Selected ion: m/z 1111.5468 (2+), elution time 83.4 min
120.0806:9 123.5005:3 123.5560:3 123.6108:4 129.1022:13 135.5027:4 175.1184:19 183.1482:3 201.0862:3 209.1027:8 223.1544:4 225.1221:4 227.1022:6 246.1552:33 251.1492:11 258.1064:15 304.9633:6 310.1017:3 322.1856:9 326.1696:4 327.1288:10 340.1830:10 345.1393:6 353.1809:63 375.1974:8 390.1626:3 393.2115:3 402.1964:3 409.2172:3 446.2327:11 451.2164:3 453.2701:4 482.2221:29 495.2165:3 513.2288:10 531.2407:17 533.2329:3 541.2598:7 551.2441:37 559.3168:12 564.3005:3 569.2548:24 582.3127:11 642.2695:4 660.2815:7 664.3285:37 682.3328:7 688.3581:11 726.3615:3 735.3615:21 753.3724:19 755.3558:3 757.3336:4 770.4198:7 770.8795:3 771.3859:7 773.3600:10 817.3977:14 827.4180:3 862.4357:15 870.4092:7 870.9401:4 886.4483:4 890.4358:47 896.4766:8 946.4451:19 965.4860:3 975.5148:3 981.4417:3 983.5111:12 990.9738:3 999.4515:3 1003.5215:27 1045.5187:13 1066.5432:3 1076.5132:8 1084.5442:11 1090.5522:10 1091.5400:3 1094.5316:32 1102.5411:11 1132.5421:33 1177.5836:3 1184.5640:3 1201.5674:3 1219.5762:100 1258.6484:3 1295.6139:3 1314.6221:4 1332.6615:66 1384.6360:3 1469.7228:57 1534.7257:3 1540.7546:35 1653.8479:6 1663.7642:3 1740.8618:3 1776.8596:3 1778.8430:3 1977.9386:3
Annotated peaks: {"175.12": "y(1)", "246.16": "y(2)", "375.20": "y(3)", "446.23": "y(4)", "559.32": "y(5)", "688.36": "y(6)", "817.40": "y(7)", "946.45": "y(8)", "1045.52": "y(9)", "1132.54": "y(10)", "1219.58": "y(11)", "1332.66": "y(12)", "1469.72": "y(13)", "735.36": "y(13)^2", "1540.75": "y(14)", "770.88": "y(14)^2", "1653.85": "y(15)", "827.42": "y(15)^2", "1740.86": "y(16)", "870.94": "y(16)^2", "225.12": "b(2)", "353.18": "b(3)", "482.22": "b(4)", "569.25": "b(5)", "682.33": "b(6)", "753.37": "b(7)", "890.44": "b(8)", "1003.52": "b(9)", "1090.55": "b(10)", "1177.58": "b(11)", "1534.73": "b(14)", "1663.76": "b(15)", "1776.86": "b(16)", "1201.57": "y(11)-H2O", "726.36": "y(13)-H2O^2", "862.44": "y(16)-NH3^2", "990.97": "y(18)-NH3^2", "551.24": "b(5)-H2O", "664.33": "b(6)-H2O", "1258.65": "b(12)-H2O", "541.26": "a(5)", "1102.54": "precursor-H2O^2", "201.09": "AE internal", "209.10": "AH internal", "223.15": "HL-CO internal", "251.15": "HL internal", "258.11": "QE internal", "322.19": "LAH internal", "327.13": "QES-H2O internal", "345.14": "QES internal", "409.22": "SLAH internal"}
Proposed peptide: [Gln->pyro-Glu]-QLQESLAHLSSVEEELAEAR [99%]
Modified residues: cyclisation to pyroglutamate on the N-terminus; Molecular formula: C94H152N26O36; Share of listed intensity explained: 76%; Backbone bonds with an ion: 18 of 19; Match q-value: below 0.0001; Species: Mus musculus; Precursor neutral mass: 2221.079 Da; Order not shown by the fragments: Q1-L2

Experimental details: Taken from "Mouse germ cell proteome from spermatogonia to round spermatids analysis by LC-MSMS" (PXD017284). The material is from Mus musculus. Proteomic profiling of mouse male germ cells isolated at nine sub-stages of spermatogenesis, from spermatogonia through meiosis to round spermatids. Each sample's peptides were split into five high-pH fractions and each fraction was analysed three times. Recorded for this sample: material: male germ cells; time: round spermatids; fraction: fraction 1. Proteolysis was carried out with trypsin. Mass spectrometer Q Exactive HF, fragmentation HCD.